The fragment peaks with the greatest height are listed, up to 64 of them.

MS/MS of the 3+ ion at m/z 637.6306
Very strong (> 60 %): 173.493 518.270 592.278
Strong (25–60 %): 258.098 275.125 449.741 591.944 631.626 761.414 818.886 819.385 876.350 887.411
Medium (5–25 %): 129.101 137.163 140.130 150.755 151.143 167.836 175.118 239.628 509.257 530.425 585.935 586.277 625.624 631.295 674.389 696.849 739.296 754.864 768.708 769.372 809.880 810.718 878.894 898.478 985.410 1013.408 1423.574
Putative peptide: HHEDEIDHHSKEIER [very high, 99%]
Modifications: none
Chemical formula: C79H119N27O29
Calculated mass: 1909.8667 Da
Precursor mass error: +1.7 ppm
Share of listed intensity explained: 65%
From protein: ATPase inhibitor, mitochondrial (Atp5if1, O35143)
Order not shown by the fragments: E3-D4, E5-D7, K11-E14
Ions assigned:
175.118	y1
674.389	y5
761.414	y6
898.478	y7
449.741	y7++
518.270	y8++
696.849	y11++
818.886	y13++
887.411	y14++
591.944	y14+++
275.125	b2
876.350	b7
1013.408	b8
809.880	y13-H2O++
878.894	y14-NH3++
985.410	a8
631.626	parent-H2O+++
592.278	y14+++ M+1
819.385	y13++ M+1

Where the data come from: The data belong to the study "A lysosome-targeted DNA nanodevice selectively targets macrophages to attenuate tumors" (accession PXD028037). Source organism: Mus musculus. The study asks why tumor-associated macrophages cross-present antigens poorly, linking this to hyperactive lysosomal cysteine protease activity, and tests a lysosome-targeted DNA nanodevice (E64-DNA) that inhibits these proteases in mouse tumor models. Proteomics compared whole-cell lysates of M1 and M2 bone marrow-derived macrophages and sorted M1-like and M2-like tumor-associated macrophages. Cleaved with trypsin. Mass spectrometer Orbitrap Fusion Lumos, fragmentation HCD.